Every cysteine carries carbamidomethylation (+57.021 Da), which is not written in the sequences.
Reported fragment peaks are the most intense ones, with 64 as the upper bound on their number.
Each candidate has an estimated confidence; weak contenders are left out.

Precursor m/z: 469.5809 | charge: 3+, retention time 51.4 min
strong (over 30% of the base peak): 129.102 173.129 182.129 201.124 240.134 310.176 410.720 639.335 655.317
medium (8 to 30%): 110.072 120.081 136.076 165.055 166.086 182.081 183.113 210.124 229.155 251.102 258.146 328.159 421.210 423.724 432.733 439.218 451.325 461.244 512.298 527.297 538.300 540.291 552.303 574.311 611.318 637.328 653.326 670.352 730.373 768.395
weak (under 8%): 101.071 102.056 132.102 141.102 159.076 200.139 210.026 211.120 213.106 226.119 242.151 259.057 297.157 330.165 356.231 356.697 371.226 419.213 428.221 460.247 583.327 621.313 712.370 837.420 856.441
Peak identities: 182.081 y1 +Y, 310.176 y2 +K, 439.218 y3 +E, 552.303 y4 +L, 639.335 y5 +S, 540.291 b6, 655.317 b7 +D, 328.159 b7++, 768.395 b8 +L, 428.221 b9++ +S, 421.210 y3-H2O, 211.120 b2-NH3, 837.420 b9-H2O, 419.213 b9-H2O++, 512.298 a6, 226.119 internal-PGA, 330.165 internal-SLE, 102.056 Imm-E, 136.076 Imm-Y
Shortlist: {"ARSPGADLSLEKY": "confident"}
Modifications: none
Elemental formula: C61H99N17O21
Intensity explained: 32%
Bonds covered: 7 of 12
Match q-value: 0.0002
Protein match: Peroxisomal acyl-coenzyme A oxidase 3 (ACOX3, O15254)

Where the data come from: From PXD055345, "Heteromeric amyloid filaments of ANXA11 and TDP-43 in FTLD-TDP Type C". The material is from Homo sapiens. Recorded for this sample: material: prefrontal cortex, sarkosyl-insoluble filament extract; clinical group: FTLD-TDP type C; extract: sarkosyl-insoluble, chymotrypsin digest; fraction: 2. Proteolytic enzyme: chymotrypsin. The peptide ions were fragmented by HCD; the mass spectrometer was Q Exactive Plus.